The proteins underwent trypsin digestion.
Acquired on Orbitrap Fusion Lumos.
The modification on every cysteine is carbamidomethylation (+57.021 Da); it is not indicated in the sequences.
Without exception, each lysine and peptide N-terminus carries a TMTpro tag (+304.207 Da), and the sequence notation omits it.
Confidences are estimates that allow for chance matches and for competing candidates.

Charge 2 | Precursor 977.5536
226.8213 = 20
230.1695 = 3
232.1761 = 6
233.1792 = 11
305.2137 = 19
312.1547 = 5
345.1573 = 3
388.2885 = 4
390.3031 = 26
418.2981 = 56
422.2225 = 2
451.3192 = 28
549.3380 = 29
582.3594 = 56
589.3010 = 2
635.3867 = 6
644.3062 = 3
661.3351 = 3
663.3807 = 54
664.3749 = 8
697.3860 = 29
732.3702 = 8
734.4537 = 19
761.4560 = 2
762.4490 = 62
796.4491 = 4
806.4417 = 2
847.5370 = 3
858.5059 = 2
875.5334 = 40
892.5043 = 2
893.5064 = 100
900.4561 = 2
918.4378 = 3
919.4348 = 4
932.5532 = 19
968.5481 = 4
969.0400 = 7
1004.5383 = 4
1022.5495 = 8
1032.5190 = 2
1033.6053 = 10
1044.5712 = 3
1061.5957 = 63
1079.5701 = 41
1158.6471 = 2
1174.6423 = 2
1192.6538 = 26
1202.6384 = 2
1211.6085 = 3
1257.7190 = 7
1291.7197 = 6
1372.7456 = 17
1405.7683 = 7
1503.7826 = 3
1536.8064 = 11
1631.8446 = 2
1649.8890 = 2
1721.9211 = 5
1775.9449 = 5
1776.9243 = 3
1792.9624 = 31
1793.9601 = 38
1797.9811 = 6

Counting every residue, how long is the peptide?
Peptide length = 12 residues.

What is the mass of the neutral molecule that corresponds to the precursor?
Mass (neutral) 1953.093 Da, computed as (m/z − 1.00728) × 2.

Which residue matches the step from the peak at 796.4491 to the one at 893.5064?
For a gap of 97.0573, the match is proline (P), with residue mass 97.0528.

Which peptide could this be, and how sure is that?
{"IMNVLGEPVDMK": "99%"}

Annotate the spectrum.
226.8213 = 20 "?"
230.1695 = 3 "?"
232.1761 = 6 "?"
233.1792 = 11 "?"
305.2137 = 19 "intact tag"
312.1547 = 5 "internal PVD"
345.1573 = 3 "internal MNV"
388.2885 = 4 "?"
390.3031 = 26 "a1"
418.2981 = 56 "b1"
422.2225 = 2 "?"
451.3192 = 28 "y1"
549.3380 = 29 "b2"
582.3594 = 56 "y2"
589.3010 = 2 "?"
635.3867 = 6 "a3"
644.3062 = 3 "?"
661.3351 = 3 "?"
663.3807 = 54 "b3"
664.3749 = 8 "?"
697.3860 = 29 "y3"
732.3702 = 8 "?"
734.4537 = 19 "a4"
761.4560 = 2 "?"
762.4490 = 62 "b4"
796.4491 = 4 "y4"
806.4417 = 2 "?"
847.5370 = 3 "a5"
858.5059 = 2 "b5-17"
875.5334 = 40 "b5"
892.5043 = 2 "?"
893.5064 = 100 "y5"
900.4561 = 2 "?"
918.4378 = 3 "?"
919.4348 = 4 "?"
932.5532 = 19 "b6"
968.5481 = 4 "prec-18(2+)"
969.0400 = 7 "prec-17(2+)"
1004.5383 = 4 "y6-18"
1022.5495 = 8 "y6"
1032.5190 = 2 "?"
1033.6053 = 10 "a7"
1044.5712 = 3 "b7-17"
1061.5957 = 63 "b7"
1079.5701 = 41 "y7"
1158.6471 = 2 "b8"
1174.6423 = 2 "y8-18"
1192.6538 = 26 "y8"
1202.6384 = 2 "?"
1211.6085 = 3 "?"
1257.7190 = 7 "b9"
1291.7197 = 6 "y9"
1372.7456 = 17 "b10"
1405.7683 = 7 "y10"
1503.7826 = 3 "b11"
1536.8064 = 11 "y11"
1631.8446 = 2 "?"
1649.8890 = 2 "?"
1721.9211 = 5 "?"
1775.9449 = 5 "?"
1776.9243 = 3 "?"
1792.9624 = 31 "?"
1793.9601 = 38 "?"
1797.9811 = 6 "?"

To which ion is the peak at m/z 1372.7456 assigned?
m/z 1372.7456 is identified as b10, representing the first 10 residues (IMNVLGEPVD), charge 1+.

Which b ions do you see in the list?
b1, b2, b3, b4, b5, b6, b7, b8, b9, b10 and b11.

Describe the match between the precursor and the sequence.
Taking 977.5535 as the calculated m/z, the error equals +0.1 ppm.

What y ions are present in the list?
y1, y2, y3, y4, y5, y6, y7, y8, y9, y10 and y11.